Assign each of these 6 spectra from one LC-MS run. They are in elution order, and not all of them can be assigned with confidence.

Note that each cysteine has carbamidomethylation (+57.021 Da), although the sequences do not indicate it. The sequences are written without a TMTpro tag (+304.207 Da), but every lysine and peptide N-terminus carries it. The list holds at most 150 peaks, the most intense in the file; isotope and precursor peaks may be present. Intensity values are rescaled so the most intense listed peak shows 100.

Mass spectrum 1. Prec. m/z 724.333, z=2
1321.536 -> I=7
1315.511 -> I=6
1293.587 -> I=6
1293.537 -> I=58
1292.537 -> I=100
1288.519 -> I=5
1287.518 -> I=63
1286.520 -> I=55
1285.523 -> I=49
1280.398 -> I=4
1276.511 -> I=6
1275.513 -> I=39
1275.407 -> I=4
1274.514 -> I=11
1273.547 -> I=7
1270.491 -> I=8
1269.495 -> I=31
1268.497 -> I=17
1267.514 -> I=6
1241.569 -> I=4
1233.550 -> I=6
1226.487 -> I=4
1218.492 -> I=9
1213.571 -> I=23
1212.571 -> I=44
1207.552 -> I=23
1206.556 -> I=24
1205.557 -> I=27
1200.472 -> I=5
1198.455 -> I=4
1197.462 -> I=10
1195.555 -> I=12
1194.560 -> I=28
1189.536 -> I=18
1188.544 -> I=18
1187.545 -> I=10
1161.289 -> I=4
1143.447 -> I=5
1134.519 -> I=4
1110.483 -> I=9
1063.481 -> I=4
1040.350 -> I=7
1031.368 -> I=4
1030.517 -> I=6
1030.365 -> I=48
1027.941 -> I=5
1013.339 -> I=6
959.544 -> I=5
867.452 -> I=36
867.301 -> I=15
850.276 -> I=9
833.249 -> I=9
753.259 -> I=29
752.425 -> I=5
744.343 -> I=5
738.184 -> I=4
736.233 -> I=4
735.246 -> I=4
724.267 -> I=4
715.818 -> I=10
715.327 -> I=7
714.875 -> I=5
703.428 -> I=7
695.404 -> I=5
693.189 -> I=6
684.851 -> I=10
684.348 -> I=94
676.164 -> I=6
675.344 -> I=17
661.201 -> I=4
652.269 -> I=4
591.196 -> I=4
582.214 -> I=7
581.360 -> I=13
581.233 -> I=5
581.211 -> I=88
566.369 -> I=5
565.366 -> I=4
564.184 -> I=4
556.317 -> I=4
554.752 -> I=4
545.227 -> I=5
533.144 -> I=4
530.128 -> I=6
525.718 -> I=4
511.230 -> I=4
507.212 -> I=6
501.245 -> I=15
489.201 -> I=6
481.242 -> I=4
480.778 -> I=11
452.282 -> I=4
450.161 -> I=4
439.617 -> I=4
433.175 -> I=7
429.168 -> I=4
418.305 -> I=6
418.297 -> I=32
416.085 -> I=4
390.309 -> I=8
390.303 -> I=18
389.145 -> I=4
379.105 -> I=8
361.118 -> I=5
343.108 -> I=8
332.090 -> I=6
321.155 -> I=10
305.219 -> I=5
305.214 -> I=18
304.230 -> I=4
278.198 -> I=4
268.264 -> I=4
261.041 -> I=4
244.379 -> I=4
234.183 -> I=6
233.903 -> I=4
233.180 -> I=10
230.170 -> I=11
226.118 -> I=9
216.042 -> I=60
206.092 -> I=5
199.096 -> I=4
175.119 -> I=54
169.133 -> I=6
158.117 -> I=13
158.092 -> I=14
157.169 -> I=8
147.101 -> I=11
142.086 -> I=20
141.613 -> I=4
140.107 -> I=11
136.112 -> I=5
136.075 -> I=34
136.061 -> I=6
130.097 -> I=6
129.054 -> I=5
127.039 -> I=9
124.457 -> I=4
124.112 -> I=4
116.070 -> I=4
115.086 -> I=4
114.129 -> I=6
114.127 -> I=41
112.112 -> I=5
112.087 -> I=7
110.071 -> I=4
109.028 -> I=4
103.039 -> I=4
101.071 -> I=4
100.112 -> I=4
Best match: IYNGDY(+79.97)YR
Estimated probability: 70%
Other possibilities: IYNGDYY(+79.97)R, probability 25%
Fragment matches (best match): 112.09 [imm R-NH3]; 136.08 [imm Y]; 158.09 [y1-NH3]; 175.12 [y1]; 216.04 [imm Y(ph)]; 305.21 [intact tag]; 321.16 [y2-NH3]; 390.30 [a1]; 416.09 [int. GDY(+79.97)]; 418.30 [b1]; 450.16 [int. YNGD]; 530.13 [int. NGDY(+79.97)]; 564.18 [y3-NH3]; 581.21 [y3]; 581.36 [b2]; 582.21 [y3 13C]; 675.34 [p-H3PO4++]; 695.40 [b3]; 715.33 [p-H2O++]; 715.82 [p-NH3++]; 735.25 [y5-H2O]; 736.23 [y5-NH3]; 752.43 [b4]; 753.26 [y5]; 850.28 [y6-NH3]; 867.30 [y6]; 867.45 [b5]; 1013.34 [y7-NH3]; 1030.37 [y7]; 1031.37 [y7 13C]; 1110.48 [b6]; 1273.55 [b7]

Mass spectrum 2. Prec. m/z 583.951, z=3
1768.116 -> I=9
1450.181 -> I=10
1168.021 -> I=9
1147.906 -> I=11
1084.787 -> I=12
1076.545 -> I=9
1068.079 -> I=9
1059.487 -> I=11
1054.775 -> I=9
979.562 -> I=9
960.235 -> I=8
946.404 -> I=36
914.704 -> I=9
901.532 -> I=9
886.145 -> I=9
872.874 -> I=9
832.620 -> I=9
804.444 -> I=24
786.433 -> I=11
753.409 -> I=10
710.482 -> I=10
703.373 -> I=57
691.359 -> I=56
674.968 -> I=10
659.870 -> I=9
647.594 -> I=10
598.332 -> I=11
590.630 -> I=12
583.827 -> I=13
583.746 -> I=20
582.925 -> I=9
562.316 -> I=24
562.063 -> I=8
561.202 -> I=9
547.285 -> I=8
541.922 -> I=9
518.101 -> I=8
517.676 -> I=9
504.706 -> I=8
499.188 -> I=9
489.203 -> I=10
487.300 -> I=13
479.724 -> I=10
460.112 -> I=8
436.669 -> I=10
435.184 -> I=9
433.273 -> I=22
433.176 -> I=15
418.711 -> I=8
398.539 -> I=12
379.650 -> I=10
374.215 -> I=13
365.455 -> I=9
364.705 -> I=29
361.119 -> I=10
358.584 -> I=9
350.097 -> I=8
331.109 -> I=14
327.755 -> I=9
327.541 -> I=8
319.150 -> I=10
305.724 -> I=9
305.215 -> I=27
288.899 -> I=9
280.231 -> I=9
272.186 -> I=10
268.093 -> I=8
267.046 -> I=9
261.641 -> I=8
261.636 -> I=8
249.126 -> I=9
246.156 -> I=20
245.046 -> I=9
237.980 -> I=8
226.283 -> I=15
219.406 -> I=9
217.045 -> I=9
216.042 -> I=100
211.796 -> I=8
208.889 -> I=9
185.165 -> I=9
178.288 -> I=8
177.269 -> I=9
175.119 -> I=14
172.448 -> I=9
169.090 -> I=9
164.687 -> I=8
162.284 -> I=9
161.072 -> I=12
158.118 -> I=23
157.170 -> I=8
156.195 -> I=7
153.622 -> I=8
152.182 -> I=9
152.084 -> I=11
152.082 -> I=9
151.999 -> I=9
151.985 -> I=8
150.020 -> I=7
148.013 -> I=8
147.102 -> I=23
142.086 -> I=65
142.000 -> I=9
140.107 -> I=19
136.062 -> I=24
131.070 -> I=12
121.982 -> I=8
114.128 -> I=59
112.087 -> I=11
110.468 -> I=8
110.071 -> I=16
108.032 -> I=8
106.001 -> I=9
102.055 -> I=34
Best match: QEELY(+79.97)SELQAR
Estimated probability: 99%
Other possibilities: none in contention
Share of listed intensity explained: 32%; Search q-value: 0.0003
Fragment matches: 102.06 [imm E]; 112.09 [imm R-NH3]; 175.12 [y1]; 216.04 [imm Y(ph)]; 217.05 [imm Y(ph) 13C]; 246.16 [y2]; 305.22 [intact tag]; 374.22 [y3]; 433.27 [b1]; 460.11 [int. Y(+79.97)SE]; 487.30 [y4]; 562.32 [b2]; 598.33 [y5-H2O]; 691.36 [b3]; 703.37 [y6]; 786.43 [b4-H2O]; 804.44 [b4]; 946.40 [y7]; 1059.49 [y8]

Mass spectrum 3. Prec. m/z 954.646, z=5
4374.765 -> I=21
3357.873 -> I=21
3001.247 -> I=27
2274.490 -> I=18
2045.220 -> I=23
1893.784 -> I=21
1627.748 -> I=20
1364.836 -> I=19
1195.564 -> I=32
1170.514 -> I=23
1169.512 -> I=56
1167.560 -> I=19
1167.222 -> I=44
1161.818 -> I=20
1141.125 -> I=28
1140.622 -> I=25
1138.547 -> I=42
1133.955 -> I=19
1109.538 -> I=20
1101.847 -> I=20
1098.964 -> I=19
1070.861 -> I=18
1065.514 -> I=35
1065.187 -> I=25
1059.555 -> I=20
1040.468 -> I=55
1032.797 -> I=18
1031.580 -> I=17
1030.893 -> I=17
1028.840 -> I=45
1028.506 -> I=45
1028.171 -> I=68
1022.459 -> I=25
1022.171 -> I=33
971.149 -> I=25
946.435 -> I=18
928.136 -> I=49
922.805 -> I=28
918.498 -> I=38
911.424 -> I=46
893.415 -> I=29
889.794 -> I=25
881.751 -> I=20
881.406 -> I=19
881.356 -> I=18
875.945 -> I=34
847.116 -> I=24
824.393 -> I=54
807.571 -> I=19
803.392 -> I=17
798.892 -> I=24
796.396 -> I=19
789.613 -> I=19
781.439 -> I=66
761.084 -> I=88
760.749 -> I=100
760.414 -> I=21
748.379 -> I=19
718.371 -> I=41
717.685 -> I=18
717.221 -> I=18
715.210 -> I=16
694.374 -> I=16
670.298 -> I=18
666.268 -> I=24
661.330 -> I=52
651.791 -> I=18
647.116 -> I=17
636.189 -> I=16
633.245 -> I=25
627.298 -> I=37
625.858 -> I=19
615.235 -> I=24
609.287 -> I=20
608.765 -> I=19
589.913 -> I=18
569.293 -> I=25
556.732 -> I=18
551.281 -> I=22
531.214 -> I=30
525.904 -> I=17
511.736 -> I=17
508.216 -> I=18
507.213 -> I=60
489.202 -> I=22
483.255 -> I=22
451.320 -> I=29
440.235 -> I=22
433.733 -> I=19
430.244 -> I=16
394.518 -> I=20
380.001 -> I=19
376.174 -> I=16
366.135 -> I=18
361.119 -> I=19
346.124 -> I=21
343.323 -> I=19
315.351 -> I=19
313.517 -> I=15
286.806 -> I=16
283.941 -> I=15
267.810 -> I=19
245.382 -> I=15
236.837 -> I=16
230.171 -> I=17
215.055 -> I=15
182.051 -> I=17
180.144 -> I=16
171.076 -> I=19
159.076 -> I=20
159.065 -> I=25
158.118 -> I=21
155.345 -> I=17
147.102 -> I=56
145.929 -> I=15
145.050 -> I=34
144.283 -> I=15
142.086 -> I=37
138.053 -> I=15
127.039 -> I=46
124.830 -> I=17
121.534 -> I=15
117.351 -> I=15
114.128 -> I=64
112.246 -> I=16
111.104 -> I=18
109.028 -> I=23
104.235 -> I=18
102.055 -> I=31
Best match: IY(+79.97)YSEETSSDQGNEDEEEPKEVSSSTELHSNEK
Estimated probability: 99%
Other possibilities: none in contention
Share of listed intensity explained: 36%; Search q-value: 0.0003
Fragment matches: 102.06 [imm E]; 346.12 [int. SEE]; 451.32 [y1]; 661.33 [b2]; 718.37 [y10++]; 760.75 [y15+++]; 761.08 [y15+++ 13C]; 781.44 [y4]; 796.40 [a3]; 824.39 [b3]; 875.95 [y13++]; 889.79 [y18+++]; 893.42 [b4-H2O]; 911.42 [b4]; 918.50 [y5]; 928.14 [y19+++]; 971.15 [y20+++]; 1022.46 [b5-H2O]; 1028.17 [y22+++]; 1028.51 [y22+++ 13C]; 1028.84 [y22+++ 13C2]; 1031.58 [y6]; 1040.47 [b5]; 1070.86 [y23+++]; 1140.62 [y15++]; 1141.13 [y15++ 13C]; 1167.22 [y26+++]; 1167.56 [y26+++ 13C]; 1169.51 [b6]; 1170.51 [b6 13C]

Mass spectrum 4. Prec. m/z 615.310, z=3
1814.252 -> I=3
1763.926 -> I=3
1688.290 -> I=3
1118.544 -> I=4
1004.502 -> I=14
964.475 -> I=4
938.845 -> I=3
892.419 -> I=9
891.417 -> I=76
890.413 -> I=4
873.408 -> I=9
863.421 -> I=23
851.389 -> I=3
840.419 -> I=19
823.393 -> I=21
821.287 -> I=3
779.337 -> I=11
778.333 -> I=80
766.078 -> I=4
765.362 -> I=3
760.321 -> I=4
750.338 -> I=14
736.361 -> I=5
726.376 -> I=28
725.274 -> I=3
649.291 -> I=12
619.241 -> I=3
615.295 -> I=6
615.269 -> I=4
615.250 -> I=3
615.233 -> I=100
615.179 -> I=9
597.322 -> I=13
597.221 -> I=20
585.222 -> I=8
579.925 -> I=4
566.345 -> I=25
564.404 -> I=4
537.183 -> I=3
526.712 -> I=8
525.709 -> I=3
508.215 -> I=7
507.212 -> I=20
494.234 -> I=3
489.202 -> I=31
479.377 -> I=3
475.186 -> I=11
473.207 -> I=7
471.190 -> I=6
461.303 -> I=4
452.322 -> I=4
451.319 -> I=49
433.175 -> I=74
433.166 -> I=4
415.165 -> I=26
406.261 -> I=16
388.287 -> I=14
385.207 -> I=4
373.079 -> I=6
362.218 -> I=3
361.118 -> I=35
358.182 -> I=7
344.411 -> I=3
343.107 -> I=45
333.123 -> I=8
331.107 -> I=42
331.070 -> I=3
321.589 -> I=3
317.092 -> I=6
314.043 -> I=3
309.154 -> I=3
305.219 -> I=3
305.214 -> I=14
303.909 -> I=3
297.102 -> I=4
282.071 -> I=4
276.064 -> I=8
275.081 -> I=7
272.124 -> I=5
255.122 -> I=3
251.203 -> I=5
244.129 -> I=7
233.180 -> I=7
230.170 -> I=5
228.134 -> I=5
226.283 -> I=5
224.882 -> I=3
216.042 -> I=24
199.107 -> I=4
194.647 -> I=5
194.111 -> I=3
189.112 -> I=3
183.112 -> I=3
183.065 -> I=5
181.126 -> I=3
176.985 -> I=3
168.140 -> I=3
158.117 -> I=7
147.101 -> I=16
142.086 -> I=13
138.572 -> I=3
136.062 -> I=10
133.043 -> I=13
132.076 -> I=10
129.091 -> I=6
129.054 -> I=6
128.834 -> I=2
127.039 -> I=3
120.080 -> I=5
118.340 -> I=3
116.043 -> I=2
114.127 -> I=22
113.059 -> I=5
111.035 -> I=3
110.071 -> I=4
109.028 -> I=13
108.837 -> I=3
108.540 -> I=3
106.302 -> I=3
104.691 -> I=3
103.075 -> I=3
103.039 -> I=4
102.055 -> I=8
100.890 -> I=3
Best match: TY(+79.97)ELLNCDK
Estimated probability: 99%
Other possibilities: none in contention
Share of listed intensity explained: 35%; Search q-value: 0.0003
Fragment matches: 102.06 [imm E]; 133.04 [imm C(cam)]; 216.04 [imm Y(ph)]; 305.21 [intact tag]; 406.26 [b1]; 451.32 [y1]; 452.32 [y1 13C]; 566.35 [y2]; 649.29 [b2]; 726.38 [y3]; 750.34 [a3]; 760.32 [b3-H2O]; 778.33 [b3]; 779.34 [b3 13C]; 823.39 [y4-NH3]; 840.42 [y4]; 863.42 [a4]; 873.41 [b4-H2O]; 891.42 [b4]; 892.42 [b4 13C]; 1004.50 [b5]; 1118.54 [b6]

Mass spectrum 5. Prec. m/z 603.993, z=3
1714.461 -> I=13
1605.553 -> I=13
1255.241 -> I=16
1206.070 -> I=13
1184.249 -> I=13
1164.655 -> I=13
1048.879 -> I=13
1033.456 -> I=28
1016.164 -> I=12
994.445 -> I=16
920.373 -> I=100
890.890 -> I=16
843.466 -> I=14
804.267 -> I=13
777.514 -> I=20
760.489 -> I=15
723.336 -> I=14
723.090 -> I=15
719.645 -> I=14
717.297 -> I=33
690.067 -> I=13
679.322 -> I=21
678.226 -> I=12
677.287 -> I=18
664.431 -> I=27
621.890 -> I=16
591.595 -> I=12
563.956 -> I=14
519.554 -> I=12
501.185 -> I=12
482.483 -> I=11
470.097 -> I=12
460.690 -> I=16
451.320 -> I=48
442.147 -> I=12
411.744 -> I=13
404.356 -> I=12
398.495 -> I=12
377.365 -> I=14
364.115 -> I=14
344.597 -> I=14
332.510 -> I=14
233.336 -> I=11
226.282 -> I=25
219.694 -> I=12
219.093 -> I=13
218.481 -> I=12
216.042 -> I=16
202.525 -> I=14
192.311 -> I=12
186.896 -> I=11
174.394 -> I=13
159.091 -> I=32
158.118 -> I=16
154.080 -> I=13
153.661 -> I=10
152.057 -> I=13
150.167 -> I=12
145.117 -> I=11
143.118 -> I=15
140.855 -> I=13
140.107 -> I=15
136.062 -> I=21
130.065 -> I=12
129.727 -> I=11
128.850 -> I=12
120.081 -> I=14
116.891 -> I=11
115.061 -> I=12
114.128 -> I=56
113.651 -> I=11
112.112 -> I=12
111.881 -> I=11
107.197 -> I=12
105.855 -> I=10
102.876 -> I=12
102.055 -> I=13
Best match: EY(+79.97)QDLLNVK
Estimated probability: 99%
Other possibilities: none in contention
Share of listed intensity explained: 22%; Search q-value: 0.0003
Fragment matches: 102.06 [imm E]; 216.04 [imm Y(ph)]; 451.32 [y1]; 664.43 [y3]; 677.29 [b2]; 760.49 [y4-NH3]; 777.51 [y4]; 920.37 [b4]; 1033.46 [b5]

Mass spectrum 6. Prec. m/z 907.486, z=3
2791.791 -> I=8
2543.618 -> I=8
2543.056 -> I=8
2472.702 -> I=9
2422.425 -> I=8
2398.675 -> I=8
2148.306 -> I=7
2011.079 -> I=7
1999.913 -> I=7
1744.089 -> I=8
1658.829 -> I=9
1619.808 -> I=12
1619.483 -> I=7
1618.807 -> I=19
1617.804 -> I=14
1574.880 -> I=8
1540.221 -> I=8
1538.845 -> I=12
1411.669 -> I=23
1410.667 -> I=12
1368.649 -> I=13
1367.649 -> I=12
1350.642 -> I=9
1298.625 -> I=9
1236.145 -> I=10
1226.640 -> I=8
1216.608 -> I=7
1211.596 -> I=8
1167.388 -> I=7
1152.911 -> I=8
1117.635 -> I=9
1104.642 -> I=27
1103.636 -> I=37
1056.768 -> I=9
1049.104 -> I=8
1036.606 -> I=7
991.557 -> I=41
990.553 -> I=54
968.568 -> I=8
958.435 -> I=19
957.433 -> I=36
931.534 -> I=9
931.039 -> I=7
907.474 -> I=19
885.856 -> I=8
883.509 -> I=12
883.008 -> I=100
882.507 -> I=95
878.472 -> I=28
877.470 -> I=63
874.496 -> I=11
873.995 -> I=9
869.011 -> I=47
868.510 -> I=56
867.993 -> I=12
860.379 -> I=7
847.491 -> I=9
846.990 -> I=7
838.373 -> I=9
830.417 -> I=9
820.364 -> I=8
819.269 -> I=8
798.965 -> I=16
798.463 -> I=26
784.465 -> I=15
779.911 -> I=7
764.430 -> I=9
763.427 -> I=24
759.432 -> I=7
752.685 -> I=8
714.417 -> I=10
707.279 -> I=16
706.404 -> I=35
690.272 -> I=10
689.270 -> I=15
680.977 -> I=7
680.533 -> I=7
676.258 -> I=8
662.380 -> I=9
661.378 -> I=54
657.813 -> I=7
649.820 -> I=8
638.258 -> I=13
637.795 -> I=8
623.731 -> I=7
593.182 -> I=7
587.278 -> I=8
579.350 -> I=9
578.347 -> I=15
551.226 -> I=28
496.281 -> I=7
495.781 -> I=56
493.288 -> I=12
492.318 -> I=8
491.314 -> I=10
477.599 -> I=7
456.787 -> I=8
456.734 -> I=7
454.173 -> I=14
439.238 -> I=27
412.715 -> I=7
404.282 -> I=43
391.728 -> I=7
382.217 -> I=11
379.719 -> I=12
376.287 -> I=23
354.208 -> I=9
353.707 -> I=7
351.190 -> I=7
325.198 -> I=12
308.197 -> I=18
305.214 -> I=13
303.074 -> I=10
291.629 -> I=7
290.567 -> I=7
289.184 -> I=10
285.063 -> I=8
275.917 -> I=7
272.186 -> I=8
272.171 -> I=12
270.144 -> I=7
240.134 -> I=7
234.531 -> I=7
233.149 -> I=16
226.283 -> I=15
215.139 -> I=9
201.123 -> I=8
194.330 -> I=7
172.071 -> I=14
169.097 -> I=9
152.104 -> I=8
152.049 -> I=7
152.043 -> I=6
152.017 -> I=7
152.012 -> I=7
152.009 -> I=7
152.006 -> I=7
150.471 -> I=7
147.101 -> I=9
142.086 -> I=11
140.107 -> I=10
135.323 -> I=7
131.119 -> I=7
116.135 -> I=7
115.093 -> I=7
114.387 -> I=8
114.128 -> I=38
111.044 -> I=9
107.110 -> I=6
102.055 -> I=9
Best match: VSSQGNLIPARPAPAPPLY(+79.97)SSLT
Estimated probability: 85%
Other possibilities: VSSQGNLIPARPAPAPPLYS(+79.97)SLT, probability 10%; VSSQGNLIPARPAPAPPLYSS(+79.97)LT, probability 5%
Share of listed intensity explained: 46%
Fragment matches (best match): 102.06 [y1-H2O]; 215.14 [y2-H2O]; 233.15 [y2]; 240.13 [int. APA]; 305.21 [intact tag]; 308.20 [int. PPL]; 325.20 [int. PAR]; 376.29 [a1]; 404.28 [b1]; 454.17 [int. PLY(+79.97)]; 491.31 [b2]; 493.29 [int. PARPA]; 551.23 [int. PPLY(+79.97)]; 578.35 [b3]; 579.35 [b3 13C]; 638.26 [int. PPLY(+79.97)S]; 706.40 [b4]; 714.42 [b11++]; 763.43 [b5]; 764.43 [b5 13C]; 798.46 [b13++]; 798.97 [b13++ 13C]; 846.99 [b14++]; 847.49 [b14++ 13C]; 860.38 [y7]; 874.00 [b15-NH3++]; 874.50 [b15-NH3++ 13C]; 877.47 [b6]; 878.47 [b6 13C]; 882.51 [b15++]; 883.01 [b15++ 13C]; 883.51 [b15++ 13C2]; 931.04 [b16++]; 931.53 [b16++ 13C]; 957.43 [y8]; 958.44 [y8 13C]; 990.55 [b7]; 991.56 [b7 13C]; 1103.64 [b8]; 1104.64 [b8 13C]; 1236.15 [b21-NH3++]; 1617.80 [y15]; 1618.81 [y15 13C]; 1619.81 [y15 13C2]

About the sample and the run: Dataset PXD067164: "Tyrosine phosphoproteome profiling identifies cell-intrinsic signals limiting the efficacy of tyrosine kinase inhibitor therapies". Sample origin: Homo sapiens. Tyrosine phosphoproteome profiling of tyrosine kinase-driven non-small cell lung cancer cell lines that are tolerant or sensitive to genotype-matched kinase inhibitors (MET, ALK, EGFR), comparing basal and inhibitor-treated phosphotyrosine signaling. Each run is one TMTpro multiplex combining several cell lines and treatment conditions for one driver kinase. Urea lysis, reduction/alkylation, trypsin digestion, C18 desalting, TMTpro labelling and pooling, anti-phosphotyrosine (4G10, PT-66) immunoprecipitation plus Fe-NTA enrichment; 140-min C18 nanoLC gradient, DDA on Orbitrap Exploris 480. Recorded for this sample: material: cultured cancer cells; medium: RPMI-1640 with 10% FBS; extract: phosphotyrosine peptide immunoprecipitation then Fe-NTA enrichment. Enzyme: trypsin. Instrument: Orbitrap Exploris 480, HCD.